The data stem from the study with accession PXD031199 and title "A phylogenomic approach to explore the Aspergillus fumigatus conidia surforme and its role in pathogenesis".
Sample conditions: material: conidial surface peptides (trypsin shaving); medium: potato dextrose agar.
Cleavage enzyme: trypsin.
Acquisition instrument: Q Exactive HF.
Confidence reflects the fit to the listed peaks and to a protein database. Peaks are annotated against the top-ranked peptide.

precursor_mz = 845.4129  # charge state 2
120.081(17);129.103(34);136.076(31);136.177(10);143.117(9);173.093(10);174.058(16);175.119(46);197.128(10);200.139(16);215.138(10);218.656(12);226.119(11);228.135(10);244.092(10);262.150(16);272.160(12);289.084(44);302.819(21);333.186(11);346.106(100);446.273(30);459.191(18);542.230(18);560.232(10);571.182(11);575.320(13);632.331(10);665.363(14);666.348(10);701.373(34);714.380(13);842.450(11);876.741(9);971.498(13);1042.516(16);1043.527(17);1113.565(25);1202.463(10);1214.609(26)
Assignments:
ion	m/z
internal TA	173.093
b1+	174.058
y1+	175.119
internal LT-H2O	197.128
internal LT	215.138
y2+	262.150
internal GLT	272.160
b2+	289.084
y3+	333.186
b3+	346.106
y4+	446.273
b4+	459.191
b5-H2O+	542.230
b5+	560.232
y5+	575.320
y13++	701.373
y6-NH3+	714.380
y7-NH3+	842.450
y8-NH3+	971.498
y9-NH3+	1042.516
y9-NH3+ iso1	1043.527
y10-NH3+	1113.565
y11-NH3+	1214.609
Match: (ac)-MDGLTAAEQRELASR, confident
Molecular formula: C68H116N22O26S; Monoisotopic mass: 1688.8152 Da; Share of listed intensity explained: 68%; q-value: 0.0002; Residues the ladder does not order: A6-R10